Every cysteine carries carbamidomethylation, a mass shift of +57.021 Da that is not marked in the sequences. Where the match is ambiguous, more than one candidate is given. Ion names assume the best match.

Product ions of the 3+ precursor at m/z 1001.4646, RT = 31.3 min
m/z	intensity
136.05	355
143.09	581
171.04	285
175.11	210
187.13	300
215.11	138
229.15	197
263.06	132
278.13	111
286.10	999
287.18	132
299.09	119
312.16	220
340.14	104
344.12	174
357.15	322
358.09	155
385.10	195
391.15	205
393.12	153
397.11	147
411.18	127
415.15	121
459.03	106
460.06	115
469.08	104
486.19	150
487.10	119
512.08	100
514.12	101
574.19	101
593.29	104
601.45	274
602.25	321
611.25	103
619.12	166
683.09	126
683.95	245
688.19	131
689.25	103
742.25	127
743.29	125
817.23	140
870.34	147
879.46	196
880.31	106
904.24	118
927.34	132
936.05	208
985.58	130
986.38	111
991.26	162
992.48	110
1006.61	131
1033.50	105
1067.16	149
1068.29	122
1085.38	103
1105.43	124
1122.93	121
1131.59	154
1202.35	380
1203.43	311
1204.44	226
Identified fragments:
175.11 → y1
312.16 → y2
411.18 → y3
574.19 → y4
688.19 → y5
817.23 → y6
904.24 → y7
991.26 → y8
1105.43 → y9
1202.35 → y10
602.25 → y10^2+
879.46 → y14^2+
936.05 → y15^2+
985.58 → y16^2+
1067.16 → y17^2+
171.04 → b2
286.10 → b3
385.10 → b4
514.12 → b5
742.25 → b7
870.34 → b8
1033.50 → b9
1006.61 → b17^2+
393.12 → y3-H2O
611.25 → b6-H2O
143.09 → a2
357.15 → a4
486.19 → a5
136.05 → imm. Y
1203.43 → y10 M+1
Match: GLDVEDLQYVINYDYPNSSENYVHR
Probability: 0.99
Calculated monoisotopic mass: 3001.3730 Da
Explained intensity: 58%
Bond coverage: 19 of 24
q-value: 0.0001

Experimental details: The study covers Drosophila melanogaster and Homo sapiens. Conditions of this sample: strain: S2. Digested with trypsin. Mass spectrometer used: Orbitrap Fusion. Fragment m/z values are accurate only to about 0.5.